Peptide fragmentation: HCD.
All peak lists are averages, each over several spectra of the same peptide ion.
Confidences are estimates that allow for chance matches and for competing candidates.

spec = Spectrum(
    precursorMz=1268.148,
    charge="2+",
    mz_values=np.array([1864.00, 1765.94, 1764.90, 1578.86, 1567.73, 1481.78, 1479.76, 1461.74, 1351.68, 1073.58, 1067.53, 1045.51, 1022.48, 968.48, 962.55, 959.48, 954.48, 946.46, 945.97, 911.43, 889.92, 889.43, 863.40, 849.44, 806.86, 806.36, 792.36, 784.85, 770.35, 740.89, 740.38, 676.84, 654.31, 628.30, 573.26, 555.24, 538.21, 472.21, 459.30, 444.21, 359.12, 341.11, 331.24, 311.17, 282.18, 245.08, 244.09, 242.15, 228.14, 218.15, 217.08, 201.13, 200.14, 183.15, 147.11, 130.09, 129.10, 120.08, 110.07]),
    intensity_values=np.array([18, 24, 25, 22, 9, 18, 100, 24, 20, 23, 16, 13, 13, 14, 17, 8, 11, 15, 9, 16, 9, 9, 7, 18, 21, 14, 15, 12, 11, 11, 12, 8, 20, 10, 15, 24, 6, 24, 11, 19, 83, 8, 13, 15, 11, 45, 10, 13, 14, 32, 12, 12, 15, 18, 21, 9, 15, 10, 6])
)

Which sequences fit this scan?
DENITVVWVPGAYELPLAAGALAK, carrying a potassium ion in place of a proton (+37.956 Da) at an undetermined site, confident

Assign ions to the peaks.
129.10 -> y1-H2O, 130.09 -> y1-NH3, 147.11 -> y1, 200.14 -> y2-H2O, 201.13 -> y2-NH3, 217.08 -> a2, 218.15 -> y2, 228.14 -> internal NI, 242.15 -> internal GAL, 244.09 -> internal EN, 245.08 -> b2, 282.18 -> internal PLA, 331.24 -> y3, 341.11 -> b3-H2O, 359.12 -> b3, 444.21 -> a4, 459.30 -> y5, 472.21 -> b4, 555.24 -> b5-H2O, 573.26 -> b5, 654.31 -> b6-H2O, 740.38 -> y15 2+, 740.89 -> y15 2+ M+1, 1073.58 -> y11-H2O, 1461.74 -> y15-H2O, 1479.76 -> y15, 1578.86 -> y16, 1764.90 -> y17, 1864.00 -> y18

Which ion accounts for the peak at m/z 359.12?
m/z 359.12 is labelled b3, which refers to the first 3 residues (DEN), charge 1+.

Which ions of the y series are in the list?
y1, y2, y3, y5, y15, y16, y17 and y18.

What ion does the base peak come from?
Identity of m/z 1479.76: y15 - the last 15 residues (PGAYELPLAAGALAK), charge 1+.

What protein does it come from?
6,7-dimethyl-8-ribityllumazine synthase (ribE, P61714), residues 46 to 69.